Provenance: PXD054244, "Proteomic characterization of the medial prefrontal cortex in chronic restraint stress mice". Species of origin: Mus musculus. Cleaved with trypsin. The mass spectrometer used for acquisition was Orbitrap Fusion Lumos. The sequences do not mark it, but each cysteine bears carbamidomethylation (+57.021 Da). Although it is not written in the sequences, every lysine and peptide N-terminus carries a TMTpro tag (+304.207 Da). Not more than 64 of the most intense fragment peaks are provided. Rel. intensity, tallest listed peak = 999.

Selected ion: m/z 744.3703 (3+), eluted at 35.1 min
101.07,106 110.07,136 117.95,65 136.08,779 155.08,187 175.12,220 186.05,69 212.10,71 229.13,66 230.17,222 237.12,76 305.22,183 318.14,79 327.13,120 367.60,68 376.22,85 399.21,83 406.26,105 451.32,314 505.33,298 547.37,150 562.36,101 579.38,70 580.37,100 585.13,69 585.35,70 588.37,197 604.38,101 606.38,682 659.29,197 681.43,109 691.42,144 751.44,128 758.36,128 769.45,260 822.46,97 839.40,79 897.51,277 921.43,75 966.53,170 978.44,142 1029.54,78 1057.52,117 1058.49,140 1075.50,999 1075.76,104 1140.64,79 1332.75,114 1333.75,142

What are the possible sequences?
TVTYQCVPGYVMESHR - secure, 99%

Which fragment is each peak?
imm Q at 101.07; imm H at 110.07; imm Y at 136.08; int PG at 155.08; y1 at 175.12; tag ion at 305.22; int PGY at 318.14; y3 at 399.21; b1 at 406.26; b2 at 505.33; b3-H2O at 588.37; b3 at 606.38; y5 at 659.29; b4-H2O at 751.44; y6 at 758.36; b4 at 769.45; b5 at 897.51; y7 at 921.43; y8 at 978.44; a6 at 1029.54; b6 at 1057.52; y9-NH3 at 1058.49; y9 at 1075.50

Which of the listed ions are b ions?
b1, b2, b3, b4, b5 and b6.

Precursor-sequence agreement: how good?
The theoretical value, m/z 744.3685, yields a relative error of +2.5 ppm.

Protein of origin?
CUB and Sushi multiple domains 2 (Csmd2, V9GX34), residues 3097 to 3112.